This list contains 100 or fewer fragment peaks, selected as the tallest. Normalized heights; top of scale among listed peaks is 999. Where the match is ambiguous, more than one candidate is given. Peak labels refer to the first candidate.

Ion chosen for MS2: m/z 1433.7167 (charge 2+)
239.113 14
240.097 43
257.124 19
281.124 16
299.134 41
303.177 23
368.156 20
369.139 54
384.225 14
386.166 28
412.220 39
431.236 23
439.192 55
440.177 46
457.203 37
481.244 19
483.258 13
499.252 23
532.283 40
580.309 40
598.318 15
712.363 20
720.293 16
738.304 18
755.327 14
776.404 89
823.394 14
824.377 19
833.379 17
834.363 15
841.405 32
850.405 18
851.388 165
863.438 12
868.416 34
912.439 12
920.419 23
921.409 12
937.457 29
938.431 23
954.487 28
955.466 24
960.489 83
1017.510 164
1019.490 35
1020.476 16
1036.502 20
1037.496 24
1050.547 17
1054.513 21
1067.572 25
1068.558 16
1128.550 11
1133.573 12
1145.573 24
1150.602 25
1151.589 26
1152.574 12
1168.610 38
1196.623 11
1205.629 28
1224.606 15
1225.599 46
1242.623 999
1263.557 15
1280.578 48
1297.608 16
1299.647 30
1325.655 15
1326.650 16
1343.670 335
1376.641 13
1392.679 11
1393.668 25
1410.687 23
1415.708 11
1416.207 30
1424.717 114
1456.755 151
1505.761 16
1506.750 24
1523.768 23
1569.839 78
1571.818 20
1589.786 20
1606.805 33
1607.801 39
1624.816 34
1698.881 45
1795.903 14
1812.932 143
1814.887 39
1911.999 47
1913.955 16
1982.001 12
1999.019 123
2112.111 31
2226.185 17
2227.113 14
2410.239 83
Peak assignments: 303.177 [y2 +QR]; 431.236 [y3 +Q]; 532.283 [y4 +T]; 776.404 [y6 +PF]; 863.438 [y7 +S]; 960.489 [y8 +P]; 1017.510 [y9 +G]; 1145.573 [y10 +Q]; 1242.623 [y11 +P]; 1343.670 [y12 +T]; 1456.755 [y13 +L]; 1569.839 [y14 +L]; 1698.881 [y15 +E]; 1812.932 [y16 +N]; 1911.999 [y17 +V]; 1999.019 [y18 +S]; 2112.111 [y19 +L]; 2410.239 [y22 +PSN]; 1205.629 [y22 2+]; 257.124 [b2 +QQ]; 386.166 [b3 +E]; 457.203 [b4 +A]; 755.327 [b7 +PSN]; 868.416 [b8 +L]; 1054.513 [b10 +SV]; 1297.608 [b12 +NE]; 1410.687 [b13 +L]; 1523.768 [b14 +L]; 1624.816 [b15 +T]; 1128.550 [y10-NH3]; 1224.606 [y11-H2O]; 1225.599 [y11-NH3]; 1325.655 [y12-H2O]; 1326.650 [y12-NH3]; 1795.903 [y16-NH3]; 1982.001 [y18-NH3]; 1196.623 [y22-H2O 2+]; 239.113 [b2-H2O]; 240.097 [b2-NH3]; 368.156 [b3-H2O]; 369.139 [b3-NH3]; 439.192 [b4-H2O]; 440.177 [b4-NH3]; 738.304 [b7-NH3]; 850.405 [b8-H2O]; 851.388 [b8-NH3]; 1036.502 [b10-H2O]; 1037.496 [b10-NH3]; 1280.578 [b12-NH3]; 1392.679 [b13-H2O]; 1393.668 [b13-NH3]; 1505.761 [b14-H2O]; 1506.750 [b14-NH3]; 1606.805 [b15-H2O]; 1607.801 [b15-NH3]; 1424.717 [p-H2O 2+]; 281.124 [internal-PSN-H2O]; 299.134 [internal-PSN]; 412.220 [internal-PSNL]; 499.252 [internal-PSNLS]; 598.318 [internal-PSNLSV]
Match: QQEAPSNLSVNELLTPQGPSPFTQQR (very strong)
Modifications: none | Calculated monoisotopic mass: 2865.4257 Da | Mass error: -2.4 ppm | Explained intensity: 82% | Protein match: Serine/threonine-protein kinase A-Raf (Araf, P04627) | Taxon: Mus musculus | Observed mass: 2865.419 Da

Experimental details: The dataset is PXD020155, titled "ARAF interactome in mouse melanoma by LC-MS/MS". This one is from Mus musculus. For digestion, trypsin was used. The measurements used Q Exactive HF-X as the mass spectrometer and HCD for fragmentation.